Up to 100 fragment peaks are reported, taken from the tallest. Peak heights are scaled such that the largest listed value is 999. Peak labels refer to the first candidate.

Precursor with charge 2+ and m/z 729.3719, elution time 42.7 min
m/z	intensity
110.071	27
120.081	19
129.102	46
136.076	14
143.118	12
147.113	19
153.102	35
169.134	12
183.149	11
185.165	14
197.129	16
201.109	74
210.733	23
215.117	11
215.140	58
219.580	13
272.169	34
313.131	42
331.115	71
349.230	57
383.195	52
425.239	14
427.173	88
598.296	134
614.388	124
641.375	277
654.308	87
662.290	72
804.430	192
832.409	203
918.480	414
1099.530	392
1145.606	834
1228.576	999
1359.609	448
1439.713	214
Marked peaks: y7+ (641.38); y8+ +Y (804.43); y9+ +N (918.48); y12+ +GGI (1145.61); b2+ +(fo)-HF (313.13); b4+ +GG (427.17); b6+ +IN (654.31); y2-NH3+ (215.12); imm(H) (110.07); imm(F) (120.08); imm(Y) (136.08)
Proposed sequence: (fo)-HFGGINYPVGGVGR
P(correct): 35%
Neutral mass: 1456.729 Da

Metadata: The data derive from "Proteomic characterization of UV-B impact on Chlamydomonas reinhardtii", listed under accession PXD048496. The sample is from Chlamydomonas reinhardtii. Sample conditions: material: cells, membrane-enriched pellet; treatment: control (UV-B blocked); time: 16 h; medium: High Salt Medium. Digest: trypsin. Measurements were performed with Q Exactive HF as the instrument.